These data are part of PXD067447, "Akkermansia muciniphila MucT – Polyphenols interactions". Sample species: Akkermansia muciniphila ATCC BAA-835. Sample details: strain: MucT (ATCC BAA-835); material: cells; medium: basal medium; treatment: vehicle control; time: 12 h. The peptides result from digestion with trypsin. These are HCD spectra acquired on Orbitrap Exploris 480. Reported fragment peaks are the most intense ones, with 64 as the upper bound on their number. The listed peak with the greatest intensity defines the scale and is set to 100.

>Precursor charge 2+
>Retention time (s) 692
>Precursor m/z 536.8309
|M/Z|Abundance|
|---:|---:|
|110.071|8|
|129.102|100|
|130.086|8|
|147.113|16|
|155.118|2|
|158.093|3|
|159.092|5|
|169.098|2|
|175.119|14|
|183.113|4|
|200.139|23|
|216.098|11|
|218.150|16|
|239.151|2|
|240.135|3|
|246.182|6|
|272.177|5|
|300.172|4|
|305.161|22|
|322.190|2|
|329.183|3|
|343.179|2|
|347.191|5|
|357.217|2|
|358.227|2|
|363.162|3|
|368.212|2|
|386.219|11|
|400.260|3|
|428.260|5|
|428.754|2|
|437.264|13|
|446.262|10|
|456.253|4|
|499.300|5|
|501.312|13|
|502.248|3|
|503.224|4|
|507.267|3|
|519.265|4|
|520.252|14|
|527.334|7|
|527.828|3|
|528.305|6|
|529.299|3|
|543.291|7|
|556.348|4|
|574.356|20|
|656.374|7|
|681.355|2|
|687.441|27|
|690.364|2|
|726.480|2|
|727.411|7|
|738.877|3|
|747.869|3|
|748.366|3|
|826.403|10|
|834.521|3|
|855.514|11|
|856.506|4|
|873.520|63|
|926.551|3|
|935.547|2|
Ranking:
1. AKWIKVEAK | 0.99
Modified residues: none
Theoretical neutral mass: 1071.6441 Da
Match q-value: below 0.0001
Observed mass: 1071.647 Da
Order not fixed by the main ion series: none
Annotated peaks:
ion	m/z
y1-H2O	129.102
y1-NH3	130.086
y1	147.113
Imm-W	159.092
b2-NH3	183.113
b2	200.139
y2	218.150
internal-WI-CO	272.177
internal-WI	300.172
y3-H2O	329.183
y3	347.191
a3	358.227
b3-H2O	368.212
b3	386.219
b7^2	428.260
y7-NH3^2	428.754
y7^2	437.264
y4	446.262
b4	499.300
y8^2	501.312
internal-WIKV	527.334
prec-H2O^2	527.828
y5-H2O	556.348
y5	574.356
y6	687.441
b7	855.514
y7	873.520
b8	926.551